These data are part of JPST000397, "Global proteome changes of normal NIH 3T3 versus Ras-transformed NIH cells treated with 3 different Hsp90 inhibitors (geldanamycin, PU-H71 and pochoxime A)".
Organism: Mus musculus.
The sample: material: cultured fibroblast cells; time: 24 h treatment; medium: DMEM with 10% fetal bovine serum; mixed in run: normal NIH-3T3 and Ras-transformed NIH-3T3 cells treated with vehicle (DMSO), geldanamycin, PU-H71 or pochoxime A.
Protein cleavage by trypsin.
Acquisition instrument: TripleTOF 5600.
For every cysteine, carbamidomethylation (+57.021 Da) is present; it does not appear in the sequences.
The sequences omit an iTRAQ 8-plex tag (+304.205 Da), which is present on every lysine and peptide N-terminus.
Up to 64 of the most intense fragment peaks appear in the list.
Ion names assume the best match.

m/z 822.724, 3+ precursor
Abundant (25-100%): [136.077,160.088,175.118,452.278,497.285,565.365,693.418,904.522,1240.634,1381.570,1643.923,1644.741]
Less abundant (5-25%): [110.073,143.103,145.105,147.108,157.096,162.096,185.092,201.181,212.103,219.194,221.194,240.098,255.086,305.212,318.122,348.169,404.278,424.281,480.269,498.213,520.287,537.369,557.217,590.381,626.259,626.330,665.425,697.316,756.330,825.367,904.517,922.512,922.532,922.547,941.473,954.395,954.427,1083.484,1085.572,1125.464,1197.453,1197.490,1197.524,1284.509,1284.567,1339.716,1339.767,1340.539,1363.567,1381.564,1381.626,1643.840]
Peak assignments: 175.12 is y1 +R | 498.21 is y3 +YC | 697.32 is y5 +AQ | 825.37 is y6 +Q | 954.40 is y7 +E | 1197.49 is y10 +GGE | 1284.51 is y11 +S | 1381.57 is y12 +P | 452.28 is b1 +F | 565.37 is b2 +I | 693.42 is b3 +Q | 922.53 is b5 +QT | 1085.57 is b6 +Y | 318.12 is y2-NH3 | 1363.57 is y12-H2O | 904.52 is b5-H2O | 424.28 is a1 | 537.37 is a2 | 665.43 is a3 | 157.10 is int. PS-CO | 185.09 is int. PS | 557.22 is int. PSGGEE | 136.08 is imm(Y) | 305.21 is tag ion
Proposed sequence: FIQQTYPSGGEEQAQYCR
How sure: secure, 99%
PTMs: only the fixed ones
Formula: C100[13C]7H160N29[15N]O35S
Calculated mass: 2465.1588 Da
Bonds covered: 12 of 17
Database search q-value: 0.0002
Source protein: Programmed cell death 6-interacting protein (Pdcd6ip, Q9WU78)
Location: 24-41
Taxon: Mus musculus
Measured neutral mass: 2465.150 Da
Residues whose order the peaks leave open: Q4-T5, G9-E11, A14-Q15, Y16-C17